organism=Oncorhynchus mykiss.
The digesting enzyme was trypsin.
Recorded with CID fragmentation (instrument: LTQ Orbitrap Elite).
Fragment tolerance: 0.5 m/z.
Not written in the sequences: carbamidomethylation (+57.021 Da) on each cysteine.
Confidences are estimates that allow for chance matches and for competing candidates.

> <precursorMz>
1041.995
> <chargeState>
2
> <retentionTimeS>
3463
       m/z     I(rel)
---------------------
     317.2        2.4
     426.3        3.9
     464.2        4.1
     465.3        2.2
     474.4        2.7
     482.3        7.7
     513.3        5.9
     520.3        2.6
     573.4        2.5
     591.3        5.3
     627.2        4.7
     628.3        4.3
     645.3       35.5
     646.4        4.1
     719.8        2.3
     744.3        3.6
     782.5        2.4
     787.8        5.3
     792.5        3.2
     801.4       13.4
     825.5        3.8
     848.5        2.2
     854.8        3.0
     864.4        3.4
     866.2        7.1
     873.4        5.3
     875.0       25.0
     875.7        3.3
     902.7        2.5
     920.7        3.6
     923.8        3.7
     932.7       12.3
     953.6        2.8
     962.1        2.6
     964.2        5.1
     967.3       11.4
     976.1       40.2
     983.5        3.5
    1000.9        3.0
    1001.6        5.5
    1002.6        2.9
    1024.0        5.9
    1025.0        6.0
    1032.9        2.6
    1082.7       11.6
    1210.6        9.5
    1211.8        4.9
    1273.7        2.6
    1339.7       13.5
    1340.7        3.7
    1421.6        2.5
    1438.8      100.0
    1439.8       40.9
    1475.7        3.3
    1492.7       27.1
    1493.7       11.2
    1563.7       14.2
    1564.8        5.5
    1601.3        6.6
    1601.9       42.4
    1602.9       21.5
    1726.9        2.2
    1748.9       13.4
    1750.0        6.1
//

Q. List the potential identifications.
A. GVSLYAPSHGLQEVYFDSN
How sure: 0.99
Close rivals: none found

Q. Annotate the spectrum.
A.
mz,ion
317.2,y3-H2O+
464.2,y4-H2O+
482.3,y4+
520.3,b5+
573.4,b6-H2O+
591.3,b6+
627.2,y5-H2O+
645.3,y5+
646.4,y5+ isotope
744.3,y6+
782.5,y14++
801.4,b15++
873.4,y7+
875.0,b16++
932.7,b17++
964.2,y17++
976.1,b18++
983.5,y8-H2O+
1001.6,y8+
1002.6,y8+ isotope
1082.7,b11+
1210.6,b12+
1211.8,b12+ isotope
1339.7,b13+
1340.7,b13+ isotope
1438.8,b14+
1439.8,b14+ isotope
1475.7,y13-NH3+
1492.7,y13+
1493.7,y13+ isotope
1563.7,y14+
1564.8,y14+ isotope
1601.9,b15+
1602.9,b15+ isotope
1726.9,y15+
1748.9,b16+
1750.0,b16+ isotope

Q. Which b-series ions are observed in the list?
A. b5, b6, b11, b12, b13, b14, b15, b16, b17 and b18.

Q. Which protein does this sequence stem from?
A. Phosvitin (A0A8C7SMI0), residues 1508 to 1526; the same sequence is also encoded elsewhere (other genes: 10).